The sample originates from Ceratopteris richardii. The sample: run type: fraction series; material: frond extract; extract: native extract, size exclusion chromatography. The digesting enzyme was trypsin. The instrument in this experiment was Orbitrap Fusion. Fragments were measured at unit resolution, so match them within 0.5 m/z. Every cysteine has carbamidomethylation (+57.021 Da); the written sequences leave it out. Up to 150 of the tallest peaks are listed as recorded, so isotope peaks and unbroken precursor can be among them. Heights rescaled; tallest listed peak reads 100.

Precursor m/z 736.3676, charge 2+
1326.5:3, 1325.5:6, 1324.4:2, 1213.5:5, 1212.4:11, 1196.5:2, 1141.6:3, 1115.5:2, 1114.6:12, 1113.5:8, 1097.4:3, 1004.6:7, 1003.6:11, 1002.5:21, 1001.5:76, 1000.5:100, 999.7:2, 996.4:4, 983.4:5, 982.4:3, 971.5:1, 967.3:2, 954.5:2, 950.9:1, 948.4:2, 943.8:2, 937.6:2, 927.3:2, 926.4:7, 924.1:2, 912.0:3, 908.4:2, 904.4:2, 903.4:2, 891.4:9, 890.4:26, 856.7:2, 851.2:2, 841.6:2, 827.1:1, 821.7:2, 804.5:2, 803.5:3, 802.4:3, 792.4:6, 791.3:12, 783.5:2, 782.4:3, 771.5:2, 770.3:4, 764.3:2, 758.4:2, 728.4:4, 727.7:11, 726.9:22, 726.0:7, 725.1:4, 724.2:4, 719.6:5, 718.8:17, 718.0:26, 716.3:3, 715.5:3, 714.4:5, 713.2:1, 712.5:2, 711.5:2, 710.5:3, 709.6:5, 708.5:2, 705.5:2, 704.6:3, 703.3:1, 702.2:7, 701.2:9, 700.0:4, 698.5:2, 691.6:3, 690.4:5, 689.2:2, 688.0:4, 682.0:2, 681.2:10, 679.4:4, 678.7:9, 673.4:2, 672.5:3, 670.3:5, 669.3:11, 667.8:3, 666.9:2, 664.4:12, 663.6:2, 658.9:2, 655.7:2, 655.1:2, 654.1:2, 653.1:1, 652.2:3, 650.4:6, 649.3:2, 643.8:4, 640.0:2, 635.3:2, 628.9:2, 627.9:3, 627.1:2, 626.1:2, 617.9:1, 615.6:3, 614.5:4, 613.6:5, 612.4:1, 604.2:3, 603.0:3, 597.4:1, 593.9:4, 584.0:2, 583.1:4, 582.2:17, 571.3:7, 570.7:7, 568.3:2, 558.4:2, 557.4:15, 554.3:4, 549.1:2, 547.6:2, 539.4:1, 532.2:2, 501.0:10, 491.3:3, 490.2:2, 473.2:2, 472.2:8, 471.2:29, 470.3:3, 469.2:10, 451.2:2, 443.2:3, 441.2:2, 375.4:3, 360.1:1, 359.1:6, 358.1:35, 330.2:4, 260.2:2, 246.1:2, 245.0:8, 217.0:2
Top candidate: DSEHIVTSLDDLK
P(correct): 0.99
Molecular formula: C62H102N16O25; Theoretical neutral mass: 1470.7202 Da; Error: +0.3 ppm; Bond coverage: 9 of 12; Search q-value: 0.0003; From protein: peptidylprolyl isomerase (KP509_28G003400, A0A8T2RAL0); Organism: Ceratopteris richardii; Observed mass: 1470.721 Da; Stretches of unproven order: S2-H4, S8-L9
Fragment assignments:
y2: 260.2
y7: 791.3
y8: 890.4
y12(2+): 678.7
b4: 469.2
b5: 582.2
b6: 681.2
b7: 782.4
b9: 982.4
b10: 1097.4
b11: 1212.4
b12: 1325.5
y3-NH3: 358.1
a4: 441.2
y3-NH3 iso1: 359.1
b4 iso1: 470.3
b5 iso1: 583.1
b6 iso1: 682.0
y7 iso1: 792.4
y8 iso1: 891.4
b11 iso1: 1213.5
b12 iso1: 1326.5